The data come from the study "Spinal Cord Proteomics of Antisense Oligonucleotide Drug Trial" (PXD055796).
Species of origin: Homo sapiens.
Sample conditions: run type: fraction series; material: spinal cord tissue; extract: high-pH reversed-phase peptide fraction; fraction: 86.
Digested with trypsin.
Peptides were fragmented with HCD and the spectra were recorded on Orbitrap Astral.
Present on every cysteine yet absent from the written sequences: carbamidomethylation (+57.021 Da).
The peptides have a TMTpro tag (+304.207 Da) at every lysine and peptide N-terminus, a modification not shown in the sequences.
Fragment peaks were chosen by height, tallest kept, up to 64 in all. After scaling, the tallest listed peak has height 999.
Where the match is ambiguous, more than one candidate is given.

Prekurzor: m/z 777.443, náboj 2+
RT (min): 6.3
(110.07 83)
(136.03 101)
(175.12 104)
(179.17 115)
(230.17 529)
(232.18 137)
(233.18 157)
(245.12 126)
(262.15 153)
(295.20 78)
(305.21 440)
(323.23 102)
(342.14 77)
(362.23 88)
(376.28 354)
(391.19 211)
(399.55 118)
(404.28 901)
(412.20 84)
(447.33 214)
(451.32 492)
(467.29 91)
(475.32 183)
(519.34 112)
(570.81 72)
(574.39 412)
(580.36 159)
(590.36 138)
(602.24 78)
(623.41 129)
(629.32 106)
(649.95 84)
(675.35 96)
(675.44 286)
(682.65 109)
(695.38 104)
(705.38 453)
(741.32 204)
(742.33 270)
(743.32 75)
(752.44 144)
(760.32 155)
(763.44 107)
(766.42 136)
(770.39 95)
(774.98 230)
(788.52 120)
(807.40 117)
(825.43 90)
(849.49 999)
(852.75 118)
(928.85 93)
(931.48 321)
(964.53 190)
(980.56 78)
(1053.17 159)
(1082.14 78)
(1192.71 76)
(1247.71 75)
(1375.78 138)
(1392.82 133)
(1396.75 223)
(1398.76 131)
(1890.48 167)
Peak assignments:
451.32 y1 +K
623.41 y3 +AT
752.44 y4 +E
849.49 y5 +P
964.53 y6 +D
404.28 b1 +V
590.36 b2 +W
705.38 b3 +D
931.48 b5 +PE
376.28 a1
305.21 cleaved tag
Proposed sequence: VWDPEATK, 99%
Modified residues: only the fixed ones
Calculated mass: 1552.8746 Da
Matched intensity: 38%
Bonds covered: 6 of 7
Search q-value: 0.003
Protein: Dihydropyrimidinase-related protein 5 (DPYSL5, Q9BPU6)
Protein positions: 404-411
Precursor neutral mass: 1552.871 Da
Peptide ends: one end was not made by the enzyme